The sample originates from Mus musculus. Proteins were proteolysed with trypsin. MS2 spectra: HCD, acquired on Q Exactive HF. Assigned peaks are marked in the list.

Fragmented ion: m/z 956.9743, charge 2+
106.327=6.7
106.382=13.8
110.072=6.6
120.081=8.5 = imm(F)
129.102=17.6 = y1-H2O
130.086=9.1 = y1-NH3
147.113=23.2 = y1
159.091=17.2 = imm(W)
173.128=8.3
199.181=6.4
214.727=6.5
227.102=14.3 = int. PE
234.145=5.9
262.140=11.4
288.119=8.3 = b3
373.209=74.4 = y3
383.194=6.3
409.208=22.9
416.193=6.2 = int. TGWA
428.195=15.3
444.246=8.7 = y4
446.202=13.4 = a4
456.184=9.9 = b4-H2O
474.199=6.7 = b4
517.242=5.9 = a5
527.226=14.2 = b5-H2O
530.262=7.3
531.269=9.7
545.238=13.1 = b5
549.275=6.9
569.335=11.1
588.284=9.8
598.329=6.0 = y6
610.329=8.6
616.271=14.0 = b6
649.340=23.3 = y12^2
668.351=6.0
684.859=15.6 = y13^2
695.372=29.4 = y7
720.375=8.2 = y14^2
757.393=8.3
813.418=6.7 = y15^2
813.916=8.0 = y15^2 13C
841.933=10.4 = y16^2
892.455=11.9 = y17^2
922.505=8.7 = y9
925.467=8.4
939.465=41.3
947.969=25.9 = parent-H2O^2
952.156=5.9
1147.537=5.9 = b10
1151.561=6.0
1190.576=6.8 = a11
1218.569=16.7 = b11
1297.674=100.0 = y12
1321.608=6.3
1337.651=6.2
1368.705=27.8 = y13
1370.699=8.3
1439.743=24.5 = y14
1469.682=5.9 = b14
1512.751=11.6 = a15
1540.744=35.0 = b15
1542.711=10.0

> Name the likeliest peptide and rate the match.
#1 ETGWAAPFMRAPPGAPEK (confidence 0.99)

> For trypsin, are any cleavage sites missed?
Missed sites: 1, after R10.